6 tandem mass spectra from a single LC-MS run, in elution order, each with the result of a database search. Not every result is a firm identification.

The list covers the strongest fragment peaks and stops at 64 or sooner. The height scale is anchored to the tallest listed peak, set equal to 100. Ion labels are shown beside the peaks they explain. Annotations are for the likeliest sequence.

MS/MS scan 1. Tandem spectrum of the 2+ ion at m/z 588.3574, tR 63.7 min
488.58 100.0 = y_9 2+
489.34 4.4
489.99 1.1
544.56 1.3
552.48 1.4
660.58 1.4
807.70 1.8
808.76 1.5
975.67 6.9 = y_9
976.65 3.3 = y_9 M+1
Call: SIPAFSVTLIK
How sure: strong, 85%
Lower-ranked matches: none of these (very weak, 15%)

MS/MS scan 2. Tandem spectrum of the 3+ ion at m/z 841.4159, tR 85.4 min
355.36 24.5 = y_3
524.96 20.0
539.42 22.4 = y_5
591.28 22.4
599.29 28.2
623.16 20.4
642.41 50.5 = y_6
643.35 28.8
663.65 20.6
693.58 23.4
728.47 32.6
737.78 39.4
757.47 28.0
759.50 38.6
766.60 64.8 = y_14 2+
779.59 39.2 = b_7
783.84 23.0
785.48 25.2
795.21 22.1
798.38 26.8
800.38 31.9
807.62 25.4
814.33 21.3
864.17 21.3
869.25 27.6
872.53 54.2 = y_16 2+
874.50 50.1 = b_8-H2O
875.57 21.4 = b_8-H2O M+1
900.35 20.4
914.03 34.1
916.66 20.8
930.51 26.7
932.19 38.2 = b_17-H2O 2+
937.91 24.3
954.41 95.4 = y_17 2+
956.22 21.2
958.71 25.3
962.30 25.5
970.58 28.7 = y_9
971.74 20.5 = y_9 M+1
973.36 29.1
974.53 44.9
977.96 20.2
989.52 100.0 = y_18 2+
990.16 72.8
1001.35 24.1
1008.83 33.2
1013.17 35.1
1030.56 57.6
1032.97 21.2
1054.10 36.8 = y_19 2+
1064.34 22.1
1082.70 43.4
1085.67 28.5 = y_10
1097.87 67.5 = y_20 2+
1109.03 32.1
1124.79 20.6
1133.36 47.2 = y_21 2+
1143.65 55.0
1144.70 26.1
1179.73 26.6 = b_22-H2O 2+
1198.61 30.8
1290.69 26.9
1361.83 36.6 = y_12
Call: QEASEAYLVGLFEDTNLCAIHAK
How sure: strong, 90%

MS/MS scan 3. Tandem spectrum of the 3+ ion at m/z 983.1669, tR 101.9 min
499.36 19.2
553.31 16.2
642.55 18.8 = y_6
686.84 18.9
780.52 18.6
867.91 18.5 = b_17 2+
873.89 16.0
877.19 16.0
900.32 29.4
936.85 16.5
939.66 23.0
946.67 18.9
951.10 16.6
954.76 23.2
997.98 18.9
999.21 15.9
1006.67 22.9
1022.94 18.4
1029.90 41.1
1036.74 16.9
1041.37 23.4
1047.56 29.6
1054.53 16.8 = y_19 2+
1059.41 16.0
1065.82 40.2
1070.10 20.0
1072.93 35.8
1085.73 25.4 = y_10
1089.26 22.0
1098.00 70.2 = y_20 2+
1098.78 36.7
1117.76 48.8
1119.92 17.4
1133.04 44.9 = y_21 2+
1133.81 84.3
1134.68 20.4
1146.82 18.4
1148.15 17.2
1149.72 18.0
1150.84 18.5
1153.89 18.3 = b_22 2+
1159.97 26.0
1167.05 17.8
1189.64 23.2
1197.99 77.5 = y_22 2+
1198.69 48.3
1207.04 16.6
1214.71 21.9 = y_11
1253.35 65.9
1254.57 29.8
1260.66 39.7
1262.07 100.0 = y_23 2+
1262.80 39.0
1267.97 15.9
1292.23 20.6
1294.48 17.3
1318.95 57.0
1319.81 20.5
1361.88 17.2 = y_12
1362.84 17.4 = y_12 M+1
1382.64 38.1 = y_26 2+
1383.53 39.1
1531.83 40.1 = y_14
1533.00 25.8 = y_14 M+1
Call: AIGALQEASEAYLVGLFEDTNLCAIHAK
How sure: strong, 90%

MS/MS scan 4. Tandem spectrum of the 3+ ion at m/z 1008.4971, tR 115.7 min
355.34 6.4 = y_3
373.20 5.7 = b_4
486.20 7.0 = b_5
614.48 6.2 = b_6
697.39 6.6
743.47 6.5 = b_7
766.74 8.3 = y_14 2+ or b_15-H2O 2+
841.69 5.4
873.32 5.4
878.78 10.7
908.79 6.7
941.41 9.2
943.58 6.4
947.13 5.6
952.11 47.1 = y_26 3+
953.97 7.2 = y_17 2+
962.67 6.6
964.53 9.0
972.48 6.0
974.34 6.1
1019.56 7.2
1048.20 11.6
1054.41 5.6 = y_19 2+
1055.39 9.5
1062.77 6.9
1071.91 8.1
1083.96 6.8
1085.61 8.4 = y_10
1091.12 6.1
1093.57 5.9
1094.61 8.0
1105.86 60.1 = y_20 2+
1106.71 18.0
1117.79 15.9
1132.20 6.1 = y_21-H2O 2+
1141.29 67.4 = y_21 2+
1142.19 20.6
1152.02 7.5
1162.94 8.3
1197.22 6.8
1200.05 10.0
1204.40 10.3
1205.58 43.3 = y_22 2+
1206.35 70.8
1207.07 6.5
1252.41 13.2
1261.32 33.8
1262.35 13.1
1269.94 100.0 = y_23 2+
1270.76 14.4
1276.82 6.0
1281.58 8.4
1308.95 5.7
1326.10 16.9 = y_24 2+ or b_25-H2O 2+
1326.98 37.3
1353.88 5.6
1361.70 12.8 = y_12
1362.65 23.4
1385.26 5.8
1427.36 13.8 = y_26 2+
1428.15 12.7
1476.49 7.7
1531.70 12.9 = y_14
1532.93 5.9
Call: AVMALQEACEAYLVGLFEDTNLCAIHAK
How sure: strong, 90%

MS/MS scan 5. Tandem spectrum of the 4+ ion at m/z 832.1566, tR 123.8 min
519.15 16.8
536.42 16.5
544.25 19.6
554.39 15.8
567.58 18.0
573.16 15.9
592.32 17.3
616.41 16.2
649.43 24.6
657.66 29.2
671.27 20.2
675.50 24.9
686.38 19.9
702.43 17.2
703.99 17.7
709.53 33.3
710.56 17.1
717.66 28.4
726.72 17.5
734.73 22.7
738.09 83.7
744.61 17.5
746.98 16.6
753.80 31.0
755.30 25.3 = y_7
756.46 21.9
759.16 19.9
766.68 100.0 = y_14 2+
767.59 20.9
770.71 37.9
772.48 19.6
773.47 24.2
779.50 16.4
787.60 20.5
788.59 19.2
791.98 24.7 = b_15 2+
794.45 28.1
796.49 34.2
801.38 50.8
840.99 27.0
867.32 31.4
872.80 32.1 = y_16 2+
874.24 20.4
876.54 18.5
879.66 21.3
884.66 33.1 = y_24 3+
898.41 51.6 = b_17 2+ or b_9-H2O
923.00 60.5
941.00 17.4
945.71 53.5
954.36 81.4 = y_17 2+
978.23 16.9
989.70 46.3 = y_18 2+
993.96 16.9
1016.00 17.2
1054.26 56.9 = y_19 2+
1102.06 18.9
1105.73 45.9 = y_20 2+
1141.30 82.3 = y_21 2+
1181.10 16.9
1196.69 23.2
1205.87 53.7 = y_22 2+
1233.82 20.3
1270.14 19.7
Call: QSSAVMALQEACEAYLVGLFEDTNLCAIHAK
How sure: strong, 90%

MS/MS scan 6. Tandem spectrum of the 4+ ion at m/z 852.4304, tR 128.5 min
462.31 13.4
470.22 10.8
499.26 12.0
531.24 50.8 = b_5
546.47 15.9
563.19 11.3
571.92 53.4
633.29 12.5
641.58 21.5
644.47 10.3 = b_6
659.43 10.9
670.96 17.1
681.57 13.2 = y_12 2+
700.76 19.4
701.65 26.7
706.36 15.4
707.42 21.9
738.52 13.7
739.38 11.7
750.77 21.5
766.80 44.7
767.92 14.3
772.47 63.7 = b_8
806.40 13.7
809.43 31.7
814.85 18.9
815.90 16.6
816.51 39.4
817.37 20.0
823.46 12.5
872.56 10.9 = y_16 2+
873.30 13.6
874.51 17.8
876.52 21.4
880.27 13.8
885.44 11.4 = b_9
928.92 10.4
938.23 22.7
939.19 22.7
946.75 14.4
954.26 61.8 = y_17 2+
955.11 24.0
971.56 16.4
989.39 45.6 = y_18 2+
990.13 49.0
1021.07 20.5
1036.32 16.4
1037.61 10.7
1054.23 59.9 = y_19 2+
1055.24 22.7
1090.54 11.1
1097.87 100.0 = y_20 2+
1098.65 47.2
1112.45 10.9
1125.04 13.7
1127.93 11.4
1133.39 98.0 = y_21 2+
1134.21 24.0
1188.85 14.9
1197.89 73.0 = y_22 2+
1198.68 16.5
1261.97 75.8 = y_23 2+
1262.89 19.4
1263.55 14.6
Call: [+26.0157]-FQSAAIGALQEASEAYLVGLFEDTNLCAIHAK
How sure: very weak, 35%
Lower-ranked matches: none of these (moderate, 65%)

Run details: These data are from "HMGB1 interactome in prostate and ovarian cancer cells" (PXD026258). Sample origin: Homo sapiens. The peptides result from digestion with trypsin. Measured on LTQ Orbitrap Velos (CID). Fragment tolerance: 0.5 m/z.